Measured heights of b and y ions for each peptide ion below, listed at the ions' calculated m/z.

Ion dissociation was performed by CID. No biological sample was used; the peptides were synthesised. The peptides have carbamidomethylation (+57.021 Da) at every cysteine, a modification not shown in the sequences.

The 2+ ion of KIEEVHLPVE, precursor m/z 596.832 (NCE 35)
#1 242.19		2 b2
#2 247.13		4 y2
#3 297.67		1 y5^2
#4 300.17		1 b5^2
#5 344.18		49 y3
#6 347.20		1 y6^2
#7 368.70		4 b6^2
#8 371.23		3 b3
#9 425.25		5 b7^2
#10 457.27		14 y4
#11 473.77		13 b8^2
#12 476.24		1 y8^2
#13 500.27		5 b4
#14 523.31		75 b9^2
#15 532.78		3 y9^2
#16 599.34		1 b5
#17 693.39		5 y6
#18 736.40		19 b6
#19 822.44		6 y7
#20 849.48		100 b7
#21 946.54		1 b8
#22 951.48		12 y8
#23 1045.60		6 b9
#24 1064.56		11 y9

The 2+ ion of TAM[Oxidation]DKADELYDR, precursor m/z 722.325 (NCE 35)
#1 290.15		6 y2
#2 320.13		2 b3
#3 375.16		1 b7^2
#4 435.15		15 b4
#5 441.20		1 y7^2
#6 453.21		15 y3
#7 496.22		6 b9^2
#8 505.25		15 y8^2
#9 562.76		12 y9^2
#10 563.25		9 b5
#11 566.29		33 y4
#12 577.76		5 b10^2
#13 634.29		20 b6
#14 635.27		8 b11^2
#15 636.28		83 y10^2
#16 671.80		18 y11^2
#17 695.34		68 y5
#18 749.31		28 b7
#19 810.36		47 y6
#20 878.36		16 b8
#21 881.40		100 y7
#22 991.44		9 b9
#23 1009.49		45 y8
#24 1124.52		29 y9
#25 1154.50		2 b10
#26 1269.53		25 b11
#27 1271.56		4 y10
#28 1342.59		1 y11

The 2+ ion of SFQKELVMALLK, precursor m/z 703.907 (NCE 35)
#1 235.11		8 b2
#2 260.20		10 y2
#3 337.72		1 y6^2
#4 363.17		10 b3
#5 367.20		1 b6^2
#6 373.28		10 y3
#7 394.26		1 y7^2
#8 444.32		16 y4
#9 482.25		4 b8^2
#10 491.26		6 b4
#11 517.77		7 b9^2
#12 522.83		7 y9^2
#13 574.31		5 b10^2
#14 575.36		36 y5
#15 586.86		19 y10^2
#16 620.30		19 b5
#17 630.85		1 b11^2
#18 660.39		12 y11^2
#19 674.43		37 y6
#20 733.39		13 b6
#21 787.51		49 y7
#22 832.46		16 b7
#23 916.55		100 y8
#24 963.50		11 b8
#25 1034.53		18 b9
#26 1044.65		62 y9
#27 1147.62		25 b10
#28 1172.71		11 y10
#29 1260.70		18 b11

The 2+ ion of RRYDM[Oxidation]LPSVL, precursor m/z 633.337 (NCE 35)
#1 231.17		2 y2
#2 313.21		9 b2
#3 318.20		1 y3
#4 369.67		5 b5^2
#5 415.26		52 y4
#6 426.21		5 b6^2
#7 474.74		3 b7^2
#8 476.27		2 b3
#9 518.26		9 b8^2
#10 528.34		8 y5
#11 555.29		1 y9^2
#12 567.79		24 b9^2
#13 591.30		100 b4
#14 675.37		17 y6
#15 738.34		3 b5
#16 790.40		1 y7
#17 851.42		5 b6
#18 948.47		1 b7
#19 953.46		1 y8
#20 1109.57		1 y9
#21 1134.57		1 b9

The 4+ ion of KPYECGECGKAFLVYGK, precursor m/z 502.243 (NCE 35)
#1 147.11		1 y1
#2 184.10		1 y3^2
#3 195.11		1 b3^2
#4 204.13		3 y2
#5 226.15		8 b2
#6 233.64		9 y4^2
#7 259.63		1 b4^2
#8 290.18		6 y5^2
#9 309.19		1 y8^3
#10 328.20		1 y9^3
#11 339.65		6 b5^2
#12 363.71		4 y6^2
#13 367.20		42 y3
#14 368.16		13 b6^2
#15 381.54		10 y10^3
#16 389.22		7 b3
#17 399.23		1 y7^2
#18 403.84		2 b10^3
#19 424.55		4 y11^3
#20 427.52		4 b11^3
#21 432.68		39 b7^2
#22 443.56		4 y12^3
#23 463.28		3 y8^2
#24 466.27		52 y4
#25 476.54		10 b12^3
#26 491.79		20 y9^2
#27 512.70		6 b8^2
#28 514.24		13 b13^3
#29 518.26		8 b4
#30 539.92		4 y14^3
#31 541.21		4 b9^2
#32 547.26		15 b14^3
#33 571.80		100 y10^2
#34 579.35		15 y5
#35 594.27		29 y15^3
#36 601.61		1 b15^3
#37 605.26		5 b10^2
#38 620.62		2 b16^3
#39 626.62		5 y16^3
#40 636.33		8 y11^2
#41 640.77		27 b11^2
#42 664.84		32 y12^2
#43 678.29		6 b5
#44 714.31		69 b12^2
#45 726.42		1 y6
#46 735.31		4 b6
#47 744.85		5 y13^2
#48 770.85		67 b13^2
#49 797.46		1 y7
#50 820.38		7 b14^2
#51 864.36		3 b7
#52 901.92		1 b15^2
#53 930.43		1 b16^2
#54 1024.39		1 b8
#55 1081.41		1 b9
#56 1209.50		1 b10

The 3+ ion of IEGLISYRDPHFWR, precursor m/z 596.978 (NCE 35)
#1 175.12		1 y1
#2 243.13		7 b2
#3 254.64		1 y3^2
#4 300.16		4 b3
#5 323.17		13 y4^2
#6 361.20		2 y2
#7 371.69		91 y5^2
#8 413.24		4 b4
#9 429.21		1 y6^2
#10 466.76		1 b8^2
#11 507.26		2 y7^2
#12 508.27		21 y3
#13 524.28		2 b9^2
#14 526.32		2 b5
#15 588.79		7 y8^2
#16 632.30		20 y9^2
#17 641.33		1 b11^2
#18 645.33		5 y4
#19 688.85		30 y10^2
#20 714.87		1 b12^2
#21 742.38		8 y5
#22 745.39		4 y11^2
#23 773.90		100 y12^2
#24 776.42		1 b7
#25 838.42		28 y13^2
#26 857.41		1 y6
#27 932.52		1 b8
#28 1013.51		1 y7
#29 1047.55		57 b9

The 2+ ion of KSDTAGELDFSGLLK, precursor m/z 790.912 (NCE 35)
#1 260.20		8 y2
#2 331.16		12 b3
#3 345.16		1 b7^2
#4 373.28		4 y3
#5 390.22		1 y7^2
#6 401.70		2 b8^2
#7 430.30		12 y4
#8 432.21		7 b4
#9 446.76		1 y8^2
#10 459.21		3 b9^2
#11 503.25		15 b5
#12 511.28		2 y9^2
#13 517.33		10 y5
#14 532.75		1 b10^2
#15 560.27		6 b6
#16 575.31		4 y11^2
#17 576.26		1 b11^2
#18 604.78		3 b12^2
#19 625.83		5 y12^2
#20 661.32		7 b13^2
#21 664.40		100 y6
#22 683.35		64 y13^2
#23 689.31		24 b7
#24 717.86		2 b14^2
#25 779.43		34 y7
#26 802.39		12 b8
#27 892.51		54 y8
#28 917.42		80 b9
#29 1021.56		17 y9
#30 1064.49		7 b10
#31 1078.58		93 y10
#32 1149.61		33 y11
#33 1151.52		7 b11
#34 1208.54		18 b12
#35 1250.66		36 y12
#36 1321.63		40 b13
#37 1365.69		23 y13
#38 1434.71		37 b14
#39 1452.72		52 y14

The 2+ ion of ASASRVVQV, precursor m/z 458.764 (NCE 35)
#1 159.08		2 b2
#2 230.11		1 b3
#3 237.13		1 b5^2
#4 246.14		20 y2
#5 286.66		1 b6^2
#6 317.15		1 b4
#7 336.20		3 b7^2
#8 344.21		1 y6^2
#9 345.21		8 y3
#10 379.73		6 y7^2
#11 400.22		100 b8^2
#12 423.25		2 y8^2
#13 444.28		3 y4
#14 473.25		3 b5
#15 572.32		11 b6
#16 600.38		2 y5
#17 671.38		55 b7
#18 687.41		4 y6
#19 758.45		6 y7
#20 799.44		11 b8
#21 845.48		1 y8

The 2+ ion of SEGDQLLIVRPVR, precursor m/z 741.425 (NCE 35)
#1 217.08		1 b2
#2 274.10		1 b3
#3 274.19		1 y2
#4 370.25		1 y6^2
#5 371.24		10 y3
#6 389.13		1 b4
#7 426.79		2 y7^2
#8 483.33		2 y8^2
#9 517.19		1 b5
#10 527.34		4 y4
#11 547.36		100 y9^2
#12 556.31		1 b10^2
#13 604.84		2 b11^2
#14 604.88		2 y10^2
#15 626.41		3 y5
#16 630.27		2 b6
#17 633.39		54 y11^2
#18 654.37		1 b12^2
#19 697.91		3 y12^2
#20 743.36		1 b7
#21 852.58		3 y7
#22 856.44		1 b8
#23 955.51		1 b9
#24 965.66		1 y8
#25 1093.72		1 y9
#26 1111.61		8 b10
#27 1208.66		1 b11
#28 1208.75		1 y10
#29 1265.77		1 y11
#30 1307.73		10 b12

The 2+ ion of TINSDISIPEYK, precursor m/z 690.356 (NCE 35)
#1 215.14		2 b2
#2 310.18		4 y2
#3 329.18		2 b3
#4 416.21		1 b4
#5 425.24		1 y7^2
#6 439.22		1 y3
#7 482.75		1 y8^2
#8 526.27		1 y9^2
#9 531.24		6 b5
#10 536.27		100 y4
#11 583.29		8 y10^2
#12 639.83		1 y11^2
#13 644.33		7 b6
#14 649.36		8 y5
#15 731.36		4 b7
#16 736.39		22 y6
#17 844.44		19 b8
#18 849.47		10 y7
#19 941.49		1 b9
#20 964.50		5 y8
#21 1051.53		6 y9
#22 1070.54		1 b10
#23 1165.57		29 y10
#24 1233.60		2 b11
#25 1278.66		1 y11